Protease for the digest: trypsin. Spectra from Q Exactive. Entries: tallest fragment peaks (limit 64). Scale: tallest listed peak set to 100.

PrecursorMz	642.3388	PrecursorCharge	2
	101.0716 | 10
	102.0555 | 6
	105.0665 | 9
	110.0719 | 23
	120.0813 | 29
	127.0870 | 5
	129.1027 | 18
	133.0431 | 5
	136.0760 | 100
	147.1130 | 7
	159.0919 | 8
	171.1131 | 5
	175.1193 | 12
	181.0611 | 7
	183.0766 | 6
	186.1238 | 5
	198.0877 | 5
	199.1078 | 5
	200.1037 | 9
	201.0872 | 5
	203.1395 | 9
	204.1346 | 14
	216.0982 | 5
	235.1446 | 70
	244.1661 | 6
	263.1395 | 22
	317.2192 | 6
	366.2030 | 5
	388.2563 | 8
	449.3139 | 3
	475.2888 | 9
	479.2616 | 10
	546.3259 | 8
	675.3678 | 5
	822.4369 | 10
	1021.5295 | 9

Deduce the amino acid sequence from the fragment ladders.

In neutral form, the 2+ precursor at m/z 642.3388 has a mass of 1282.663 Da.

Stepping through the y ions from the C-terminus, beginning from water plus a proton (19.018):
y1 147.1130: +128.0952 = K
y2 204.1346: +57.0216 = G
y3 317.2192: +113.0846 = L/I
y4 388.2563: +71.0371 = A
y5 475.2888: +87.0325 = S
y6 546.3259: +71.0371 = A
y7 675.3678: +129.0419 = E
y8 822.4369: +147.0691 = F
y10 1021.5295: +199.0926 = a gap consistent with A + Q
Interval from the last y ion to the full peptide (MH+): 262.14 = a gap consistent with V + Y

The steps fix <gap 262.14><gap 199.0926>FEASALGK, where a mass stands for residues that they leave open. L is written for L/I.

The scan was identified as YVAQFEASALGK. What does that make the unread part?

Gap 262.14 -> YV (262.132)
Gap 199.0926 -> AQ (199.096)
Total: 1282.656 Da calculated, 1282.663 Da from the precursor.

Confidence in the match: 99%
Fragment assignments: 101.0716: Imm-Q, 102.0555: Imm-E, 120.0813: Imm-F, 129.1027: y1-H2O, 136.0760: Imm-Y, 147.1130: y1, 171.1131: int VA, 183.0766: int EA-H2O, 186.1238: y2-H2O, 200.1037: int AQ, 201.0872: int EA, 204.1346: y2, 235.1446: a2, 263.1395: b2, 317.2192: y3, 388.2563: y4, 475.2888: y5, 546.3259: y6, 675.3678: y7, 822.4369: y8, 1021.5295: y10